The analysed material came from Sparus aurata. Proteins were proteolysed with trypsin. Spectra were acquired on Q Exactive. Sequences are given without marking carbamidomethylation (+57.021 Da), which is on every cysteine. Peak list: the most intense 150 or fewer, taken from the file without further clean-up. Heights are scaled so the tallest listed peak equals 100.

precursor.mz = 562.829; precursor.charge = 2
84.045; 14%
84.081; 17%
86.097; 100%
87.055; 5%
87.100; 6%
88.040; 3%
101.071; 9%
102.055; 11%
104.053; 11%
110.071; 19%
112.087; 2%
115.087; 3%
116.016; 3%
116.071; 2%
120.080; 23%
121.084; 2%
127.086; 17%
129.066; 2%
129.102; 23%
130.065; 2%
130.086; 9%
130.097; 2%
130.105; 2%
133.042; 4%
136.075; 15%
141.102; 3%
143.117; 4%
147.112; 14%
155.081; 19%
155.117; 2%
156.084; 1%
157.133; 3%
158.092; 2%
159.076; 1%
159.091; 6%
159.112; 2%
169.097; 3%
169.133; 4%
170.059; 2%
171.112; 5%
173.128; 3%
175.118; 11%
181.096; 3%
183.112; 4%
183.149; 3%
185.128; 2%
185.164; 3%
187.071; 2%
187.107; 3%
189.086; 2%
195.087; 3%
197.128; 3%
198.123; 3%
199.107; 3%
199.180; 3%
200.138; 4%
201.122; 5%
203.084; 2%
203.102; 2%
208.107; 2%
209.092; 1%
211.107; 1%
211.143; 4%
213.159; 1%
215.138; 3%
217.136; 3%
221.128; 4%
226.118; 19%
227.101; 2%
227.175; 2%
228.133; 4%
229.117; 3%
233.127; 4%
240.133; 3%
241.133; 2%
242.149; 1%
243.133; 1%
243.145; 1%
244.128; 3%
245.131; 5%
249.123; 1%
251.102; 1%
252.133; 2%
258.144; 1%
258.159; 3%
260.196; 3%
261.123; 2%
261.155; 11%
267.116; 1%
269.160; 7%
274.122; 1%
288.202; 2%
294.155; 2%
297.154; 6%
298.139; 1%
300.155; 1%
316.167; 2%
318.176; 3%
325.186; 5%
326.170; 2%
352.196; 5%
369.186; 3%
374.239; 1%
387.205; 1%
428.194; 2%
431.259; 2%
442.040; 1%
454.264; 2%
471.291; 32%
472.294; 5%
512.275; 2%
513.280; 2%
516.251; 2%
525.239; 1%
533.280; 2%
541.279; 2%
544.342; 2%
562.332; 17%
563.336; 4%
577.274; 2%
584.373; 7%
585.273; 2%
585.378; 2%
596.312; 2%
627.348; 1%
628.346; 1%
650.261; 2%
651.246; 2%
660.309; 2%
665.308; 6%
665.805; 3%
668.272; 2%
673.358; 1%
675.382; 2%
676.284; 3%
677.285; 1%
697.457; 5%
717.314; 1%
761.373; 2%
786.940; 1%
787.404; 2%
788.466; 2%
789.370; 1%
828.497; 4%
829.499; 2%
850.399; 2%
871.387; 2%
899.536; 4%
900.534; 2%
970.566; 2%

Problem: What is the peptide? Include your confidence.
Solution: GPAAMLLPLNK (0.99)

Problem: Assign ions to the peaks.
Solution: immonium L/I 86.097 | y4 471.291 | y1-H2O 129.102 | b3 226.118 | b2 155.081 | a2 127.086 | immonium K-NH3 84.081 | y1 147.112 | immonium M 104.053 | y2 261.155 | y1-NH3 130.086 | y5 584.373 | a4 269.160 | immonium L/I 13C 87.100 | b4 297.154 | y4 13C 472.294 | immonium N 87.055 | internal-ML 245.131 | internal-PLN 325.186 | y6 697.457 | internal-LP 211.143 | y7 828.497 | internal-LN-CO 200.138 | internal-LN 228.133 | y8 899.536 | internal-LP-CO 183.149 | internal-LL-CO 199.180 | a3 198.123 | internal-PAA 240.133 | internal-ML-CO 217.136 | y2-NH3 244.128 | internal-PA-CO 141.102 | internal-PA 169.097 | y9 970.566 | y7 13C 829.499 | b6 541.279 | internal-LL 227.175 | internal-AML 316.167 | y8 13C 900.534 | y4-NH3 454.264 | b3-H2O 208.107 | a6 513.280 | y5 13C 585.378 | internal-AM 203.084 | b5 428.194 | b2 13C 156.084 | internal-AAML 387.205 | y3 374.239 | y2-H2O 243.145 | internal-AAM 274.122